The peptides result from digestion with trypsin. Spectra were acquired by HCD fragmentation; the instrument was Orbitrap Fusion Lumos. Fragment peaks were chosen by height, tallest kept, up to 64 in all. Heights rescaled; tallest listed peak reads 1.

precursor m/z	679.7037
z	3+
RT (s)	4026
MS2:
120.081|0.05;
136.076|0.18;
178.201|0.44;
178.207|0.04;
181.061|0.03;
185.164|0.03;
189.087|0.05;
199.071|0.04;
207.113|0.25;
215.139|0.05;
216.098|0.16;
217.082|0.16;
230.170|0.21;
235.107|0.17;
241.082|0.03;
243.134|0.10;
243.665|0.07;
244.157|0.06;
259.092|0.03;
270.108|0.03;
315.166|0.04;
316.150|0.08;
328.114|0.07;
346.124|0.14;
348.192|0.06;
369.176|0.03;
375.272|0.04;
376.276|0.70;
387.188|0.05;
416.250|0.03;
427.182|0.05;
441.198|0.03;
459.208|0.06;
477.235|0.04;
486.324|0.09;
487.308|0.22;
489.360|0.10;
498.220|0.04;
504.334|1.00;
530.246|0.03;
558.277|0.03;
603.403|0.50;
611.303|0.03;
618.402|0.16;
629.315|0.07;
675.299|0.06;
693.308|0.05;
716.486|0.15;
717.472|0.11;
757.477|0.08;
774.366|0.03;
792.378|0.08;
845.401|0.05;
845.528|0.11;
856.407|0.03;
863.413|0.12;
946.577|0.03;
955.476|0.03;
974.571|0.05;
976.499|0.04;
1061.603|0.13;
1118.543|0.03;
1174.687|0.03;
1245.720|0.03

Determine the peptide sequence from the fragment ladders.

The precursor has m/z 679.7037 and charge 3+, which gives a neutral mass of 2036.089 Da.

From a start of water plus a proton (19.018), the y ions read from the C-terminal end:
y1 376.276: +357.258 = K(+229.16)
y2 504.334: +128.058 = Q
y3 603.403: +99.069 = V
y4 716.486: +113.083 = L/I
y5 845.528: +129.042 = E
y6 974.571: +129.043 = E
y7 1061.603: +87.032 = S
y8 1174.687: +113.084 = L/I
y9 1245.720: +71.033 = A
From the end of the y ladder to the whole peptide (MH+): 791.38 = an open gap

b series, reading in from the N-terminus, initial value a proton (1.007):
b2 235.107: +234.100 = tentatively A + Y, or F + S, or H + P, order unknown
b3 348.192: +113.085 = L/I
b4 477.235: +129.043 = E
b6 693.308: +216.073 = tentatively D + T, or E + S, order unknown
b7 792.378: +99.070 = V
b8 863.413: +71.035 = A
b9 976.499: +113.086 = L/I

Partial sequence: [234.100 Da]LE[216.073 Da]VALSEELVQK[TMT6plex]. Each L may be isoleucine.

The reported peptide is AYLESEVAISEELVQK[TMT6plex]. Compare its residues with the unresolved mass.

The gap of 234.100 is AY, calculated 234.100.
The gap of 216.073 is SE, calculated 216.075.
The whole peptide comes to 2036.088 Da, against 2036.089 measured.

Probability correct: 0.99
What each peak is: 136.08 -> imm(Y), 189.09 -> internal ES-CO, 199.07 -> internal ES-H2O, 207.11 -> a2+, 215.14 -> internal LE-CO, 217.08 -> internal ES, 230.17 -> intact tag, 235.11 -> b2+, 241.08 -> internal EE-H2O, 243.13 -> internal LE, 244.16 -> y2-NH3++, 259.09 -> internal EE, 316.15 -> internal SEV, 328.11 -> internal ESE-H2O, 346.12 -> internal ESE, 348.19 -> b3+, 376.28 -> y1+, 387.19 -> internal SEVA, 459.21 -> internal LESE, 477.24 -> b4+, 486.32 -> y2-H2O+, 487.31 -> y2-NH3+, 504.33 -> y2+, 603.40 -> y3+, 675.30 -> b6-H2O+, 693.31 -> b6+, 716.49 -> y4+, 774.37 -> b7-H2O+, 792.38 -> b7+, 845.40 -> b8-H2O+, 845.53 -> y5+, 863.41 -> b8+, 974.57 -> y6+, 976.50 -> b9+, 1061.60 -> y7+, 1174.69 -> y8+, 1245.72 -> y9+